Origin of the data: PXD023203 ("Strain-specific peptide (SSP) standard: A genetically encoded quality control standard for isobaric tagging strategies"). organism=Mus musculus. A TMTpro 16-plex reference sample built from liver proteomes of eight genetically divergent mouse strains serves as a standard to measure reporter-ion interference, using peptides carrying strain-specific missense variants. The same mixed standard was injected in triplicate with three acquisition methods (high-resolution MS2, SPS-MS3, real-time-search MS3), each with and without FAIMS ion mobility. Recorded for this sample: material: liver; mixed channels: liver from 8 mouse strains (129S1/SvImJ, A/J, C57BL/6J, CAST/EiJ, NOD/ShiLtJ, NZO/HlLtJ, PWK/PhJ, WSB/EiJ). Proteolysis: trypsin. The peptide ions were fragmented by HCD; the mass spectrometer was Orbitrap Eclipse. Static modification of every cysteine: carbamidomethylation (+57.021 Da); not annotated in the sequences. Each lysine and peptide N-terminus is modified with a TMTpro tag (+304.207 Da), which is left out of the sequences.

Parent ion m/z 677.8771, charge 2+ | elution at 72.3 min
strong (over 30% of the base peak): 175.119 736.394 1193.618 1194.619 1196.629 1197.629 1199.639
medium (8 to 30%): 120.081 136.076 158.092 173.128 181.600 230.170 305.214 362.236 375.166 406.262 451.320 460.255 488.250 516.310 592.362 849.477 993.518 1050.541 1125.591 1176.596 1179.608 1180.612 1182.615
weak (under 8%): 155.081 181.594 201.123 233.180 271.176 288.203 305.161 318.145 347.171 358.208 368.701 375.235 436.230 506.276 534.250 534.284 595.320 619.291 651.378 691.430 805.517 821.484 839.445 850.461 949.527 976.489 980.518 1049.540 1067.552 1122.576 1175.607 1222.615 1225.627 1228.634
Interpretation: GPGYGIMSIR, probability 99%
Chemical formula: C54[13C]7H100N14[15N]2O16S | Mass error: -0.2 ppm | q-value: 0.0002 | Organism: Mus musculus | Observed mass: 1353.740 Da | Residues whose order the peaks leave open: P2-G3, Y4-G5
Peak identities:
- 175.119: y1
- 288.203: y2
- 375.235: y3
- 506.276: y4
- 839.445: y7
- 993.518: y9
- 362.236: b1
- 516.310: b3
- 736.394: b5
- 849.477: b6
- 980.518: b7
- 1067.552: b8
- 158.092: y1-NH3
- 271.176: y2-NH3
- 358.208: y3-NH3
- 976.489: y9-NH3
- 1049.540: b8-H2O
- 821.484: a6
- 318.145: int PGY
- 375.166: int PGYG
- 488.250: int PGYGI
- 619.291: int PGYGIM
- 136.076: imm(Y)
- 305.214: cleaved tag